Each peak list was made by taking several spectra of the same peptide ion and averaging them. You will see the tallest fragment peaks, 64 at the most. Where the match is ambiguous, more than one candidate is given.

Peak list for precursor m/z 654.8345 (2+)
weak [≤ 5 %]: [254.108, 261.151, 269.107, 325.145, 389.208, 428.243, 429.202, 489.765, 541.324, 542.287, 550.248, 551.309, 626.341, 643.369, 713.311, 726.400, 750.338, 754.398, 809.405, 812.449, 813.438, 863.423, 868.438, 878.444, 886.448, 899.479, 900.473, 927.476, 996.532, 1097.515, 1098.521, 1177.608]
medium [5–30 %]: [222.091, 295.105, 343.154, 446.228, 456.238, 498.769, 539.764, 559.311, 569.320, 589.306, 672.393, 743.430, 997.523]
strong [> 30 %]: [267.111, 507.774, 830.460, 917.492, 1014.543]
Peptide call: MYPSSALLGQNK
Estimated confidence: 99%
Lower-ranked matches: none close
Chemical formula: C57H93N15O18S; Bond coverage: 10 of 11
Peak identities: y2 261.151 | a2 267.111 | b2 295.105 | int(PSSA) 343.154 | y3 389.208 | y4-NH3 429.202 | y4 446.228 | int(PSSAL) 456.238 | y10-H2O++ 498.769 | y10++ 507.774 | y5-NH3 542.287 | y5 559.311 | int(PSSALL) 569.320 | y11++ 589.306 | y6 672.393 | y7-NH3 726.400 | y7 743.430 | b7 750.338 | y8-H2O 812.449 | y8-NH3 813.438 | y8 830.460 | b8 863.423 | y9-H2O 899.479 | y9-NH3 900.473 | y9 917.492 | y10-H2O 996.532 | y10-NH3 997.523 | y10 1014.543 | y11 1177.608

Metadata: The sample was obtained from Zea mays. Fragmentation by CID.